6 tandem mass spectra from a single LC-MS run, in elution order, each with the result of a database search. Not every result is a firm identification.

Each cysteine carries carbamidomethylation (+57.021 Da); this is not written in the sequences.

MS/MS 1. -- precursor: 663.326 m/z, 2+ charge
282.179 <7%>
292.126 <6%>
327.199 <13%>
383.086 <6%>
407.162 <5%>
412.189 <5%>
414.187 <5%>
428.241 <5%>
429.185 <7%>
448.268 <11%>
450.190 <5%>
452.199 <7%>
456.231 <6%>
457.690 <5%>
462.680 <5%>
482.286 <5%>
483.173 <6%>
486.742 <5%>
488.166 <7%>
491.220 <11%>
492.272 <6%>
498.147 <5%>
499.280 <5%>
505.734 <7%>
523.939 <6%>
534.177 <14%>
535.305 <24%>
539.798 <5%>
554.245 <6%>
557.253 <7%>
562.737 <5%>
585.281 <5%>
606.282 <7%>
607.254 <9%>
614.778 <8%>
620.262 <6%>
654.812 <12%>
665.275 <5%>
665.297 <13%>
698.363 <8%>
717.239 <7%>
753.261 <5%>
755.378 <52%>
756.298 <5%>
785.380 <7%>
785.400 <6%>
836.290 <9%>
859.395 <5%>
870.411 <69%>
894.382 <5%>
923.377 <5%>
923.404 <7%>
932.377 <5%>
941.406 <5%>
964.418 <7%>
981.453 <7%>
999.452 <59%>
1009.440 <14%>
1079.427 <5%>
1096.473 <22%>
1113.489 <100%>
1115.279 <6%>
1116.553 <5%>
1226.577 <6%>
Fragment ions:
- 448.268: y4
- 535.305: y5
- 698.363: y6
- 755.378: y7
- 870.411: y8
- 999.452: y9
- 1113.489: y10
- 557.253: y10²⁺
- 1226.577: y11
- 327.199: b3
- 981.453: y9-H2O
- 491.220: y9-H2O²⁺
- 1096.473: y10-NH3
- 554.245: b5-NH3
- 654.812: p-NH3²⁺
Shortlist:
1) VLNEDGYSSTIK [99%]

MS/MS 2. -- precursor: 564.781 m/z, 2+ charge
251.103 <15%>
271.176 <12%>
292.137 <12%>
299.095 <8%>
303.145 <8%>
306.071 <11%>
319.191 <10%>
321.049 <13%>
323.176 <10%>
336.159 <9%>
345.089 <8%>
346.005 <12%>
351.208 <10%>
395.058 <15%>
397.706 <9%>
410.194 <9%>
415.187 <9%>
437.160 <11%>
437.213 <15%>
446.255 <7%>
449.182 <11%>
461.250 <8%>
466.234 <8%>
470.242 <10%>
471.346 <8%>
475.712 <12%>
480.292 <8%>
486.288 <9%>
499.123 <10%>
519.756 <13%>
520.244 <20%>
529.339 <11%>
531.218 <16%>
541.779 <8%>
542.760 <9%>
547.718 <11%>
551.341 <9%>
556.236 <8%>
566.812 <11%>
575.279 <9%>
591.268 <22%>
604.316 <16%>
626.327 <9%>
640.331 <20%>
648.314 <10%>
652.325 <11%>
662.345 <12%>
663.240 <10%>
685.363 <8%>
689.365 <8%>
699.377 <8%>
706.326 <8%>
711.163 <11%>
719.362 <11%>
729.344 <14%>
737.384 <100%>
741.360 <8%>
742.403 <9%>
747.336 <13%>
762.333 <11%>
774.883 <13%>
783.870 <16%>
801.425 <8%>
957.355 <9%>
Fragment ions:
- 446.255: y4
- 640.331: y6
- 737.384: y7
- 251.103: a2
Shortlist:
1) DYLPGHLDAK [90%]

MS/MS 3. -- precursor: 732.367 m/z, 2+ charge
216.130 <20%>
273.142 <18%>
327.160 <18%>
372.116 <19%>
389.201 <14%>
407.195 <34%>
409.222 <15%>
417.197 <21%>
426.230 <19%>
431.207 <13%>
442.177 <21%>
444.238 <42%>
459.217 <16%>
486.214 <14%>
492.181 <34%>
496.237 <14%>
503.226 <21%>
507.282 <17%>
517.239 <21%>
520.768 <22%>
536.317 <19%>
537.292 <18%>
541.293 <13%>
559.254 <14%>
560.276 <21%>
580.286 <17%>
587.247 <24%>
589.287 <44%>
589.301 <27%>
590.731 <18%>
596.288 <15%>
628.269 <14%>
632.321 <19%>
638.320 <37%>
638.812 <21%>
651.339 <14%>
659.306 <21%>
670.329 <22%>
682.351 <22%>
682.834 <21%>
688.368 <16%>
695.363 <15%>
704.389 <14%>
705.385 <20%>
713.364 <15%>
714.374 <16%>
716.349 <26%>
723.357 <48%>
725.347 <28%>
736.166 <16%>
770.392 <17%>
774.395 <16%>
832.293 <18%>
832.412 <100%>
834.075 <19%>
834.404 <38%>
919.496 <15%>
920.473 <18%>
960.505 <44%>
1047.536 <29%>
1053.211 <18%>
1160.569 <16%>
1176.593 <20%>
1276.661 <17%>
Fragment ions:
- 407.195: y3
- 832.412: y7
- 960.505: y8
- 1047.536: y9
- 1176.593: y10
- 638.320: y11²⁺
- 417.197: b4
- 632.321: b6
- 659.306: b12²⁺
- 517.239: y4-H2O
- 580.286: y10-NH3²⁺
- 486.214: b5-H2O
- 714.374: b7-NH3
- 520.768: b10-NH3²⁺
- 389.201: a4
- 723.357: p-H2O²⁺
- 426.230: internal VPTQ
- 587.247: internal PTQME
Shortlist:
1) TSVESKVPTQMEK [85%]

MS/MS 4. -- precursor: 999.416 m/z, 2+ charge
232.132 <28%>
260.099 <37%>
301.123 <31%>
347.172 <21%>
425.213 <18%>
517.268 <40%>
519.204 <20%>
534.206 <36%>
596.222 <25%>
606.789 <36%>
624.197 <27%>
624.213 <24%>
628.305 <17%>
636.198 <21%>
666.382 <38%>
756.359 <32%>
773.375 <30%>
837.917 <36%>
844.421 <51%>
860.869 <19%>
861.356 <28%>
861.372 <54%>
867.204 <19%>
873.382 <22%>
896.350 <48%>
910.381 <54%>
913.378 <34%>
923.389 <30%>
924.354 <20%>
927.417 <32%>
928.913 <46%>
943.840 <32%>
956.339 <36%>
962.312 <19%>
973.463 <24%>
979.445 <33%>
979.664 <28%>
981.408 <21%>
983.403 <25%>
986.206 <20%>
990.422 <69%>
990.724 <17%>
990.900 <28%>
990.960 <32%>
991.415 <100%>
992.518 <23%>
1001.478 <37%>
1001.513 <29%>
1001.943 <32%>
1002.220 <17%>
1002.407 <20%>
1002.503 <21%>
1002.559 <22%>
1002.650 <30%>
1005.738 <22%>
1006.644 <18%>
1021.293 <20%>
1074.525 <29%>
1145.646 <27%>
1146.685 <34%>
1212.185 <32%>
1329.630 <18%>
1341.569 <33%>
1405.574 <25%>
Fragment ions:
- 347.172: y3
- 517.268: y5
- 773.375: y7
- 844.421: y8
- 973.463: y9
- 1074.525: y10
- 860.869: y14²⁺
- 624.213: b4
- 924.354: b6
- 628.305: y6-NH3
- 756.359: y7-NH3
- 260.099: b2-H2O
- 596.222: a4
- 896.350: a6
- 990.422: p-H2O²⁺
- 990.900: p-NH3²⁺
Shortlist:
1) YNWCYHTEAQQGLDGR [99%]

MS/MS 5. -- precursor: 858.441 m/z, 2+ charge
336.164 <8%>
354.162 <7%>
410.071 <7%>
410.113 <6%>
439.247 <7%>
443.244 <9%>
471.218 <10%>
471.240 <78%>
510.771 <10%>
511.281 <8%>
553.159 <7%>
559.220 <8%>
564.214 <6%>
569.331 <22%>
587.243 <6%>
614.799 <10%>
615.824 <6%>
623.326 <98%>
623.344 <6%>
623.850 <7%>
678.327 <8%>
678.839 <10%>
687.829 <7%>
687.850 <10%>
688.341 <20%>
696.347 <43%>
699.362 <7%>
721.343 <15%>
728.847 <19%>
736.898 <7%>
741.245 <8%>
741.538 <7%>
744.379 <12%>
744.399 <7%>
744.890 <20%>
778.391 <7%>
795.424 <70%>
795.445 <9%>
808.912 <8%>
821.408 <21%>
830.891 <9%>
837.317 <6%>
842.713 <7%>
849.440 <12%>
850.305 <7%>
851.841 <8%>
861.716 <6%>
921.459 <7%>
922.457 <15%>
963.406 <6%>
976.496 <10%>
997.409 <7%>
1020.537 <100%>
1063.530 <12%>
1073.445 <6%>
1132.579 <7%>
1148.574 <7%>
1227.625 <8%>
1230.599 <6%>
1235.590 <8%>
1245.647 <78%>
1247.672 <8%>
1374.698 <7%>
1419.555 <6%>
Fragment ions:
- 569.331: y5
- 795.424: y7
- 1020.537: y9
- 510.771: y9²⁺
- 1148.574: y10
- 1245.647: y11
- 623.326: y11²⁺
- 1374.698: y12
- 687.850: y12²⁺
- 744.399: y13²⁺
- 808.912: y14²⁺
- 471.240: b4
- 696.347: b6
- 921.459: b8
- 778.391: y7-NH3
- 1227.625: y11-H2O
- 678.839: y12-H2O²⁺
- 678.327: b6-H2O
- 443.244: a4
- 849.440: p-H2O²⁺
Shortlist:
1) VEIEPQPQPEPTPVR [99%]

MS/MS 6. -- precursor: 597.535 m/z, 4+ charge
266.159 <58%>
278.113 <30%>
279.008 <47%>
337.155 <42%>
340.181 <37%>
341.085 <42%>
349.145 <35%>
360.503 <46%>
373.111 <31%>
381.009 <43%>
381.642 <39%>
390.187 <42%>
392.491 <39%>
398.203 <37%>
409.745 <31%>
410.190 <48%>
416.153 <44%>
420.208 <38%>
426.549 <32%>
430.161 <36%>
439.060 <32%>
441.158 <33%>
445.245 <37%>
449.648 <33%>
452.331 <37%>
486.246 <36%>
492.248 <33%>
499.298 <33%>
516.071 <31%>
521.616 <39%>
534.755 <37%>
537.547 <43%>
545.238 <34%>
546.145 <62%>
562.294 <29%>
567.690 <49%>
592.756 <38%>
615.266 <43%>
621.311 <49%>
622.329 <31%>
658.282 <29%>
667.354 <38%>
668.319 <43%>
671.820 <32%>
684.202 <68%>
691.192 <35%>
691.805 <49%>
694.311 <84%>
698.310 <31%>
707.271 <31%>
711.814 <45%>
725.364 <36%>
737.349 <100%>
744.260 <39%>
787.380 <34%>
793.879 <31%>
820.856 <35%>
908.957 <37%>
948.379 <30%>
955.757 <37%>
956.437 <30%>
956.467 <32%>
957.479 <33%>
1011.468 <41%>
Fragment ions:
- 562.294: y14³⁺
- 278.113: b2
- 349.145: b3
- 266.159: y2-H2O
Shortlist:
1) NYAQPEVLCHTFDTLSNLHK [60%]

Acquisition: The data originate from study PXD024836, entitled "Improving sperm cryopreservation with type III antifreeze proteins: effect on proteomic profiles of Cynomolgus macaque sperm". The sample: organism: Macaca fascicularis; material: sperm. Digestion protease: trypsin. Acquisition was done on timsTOF Pro.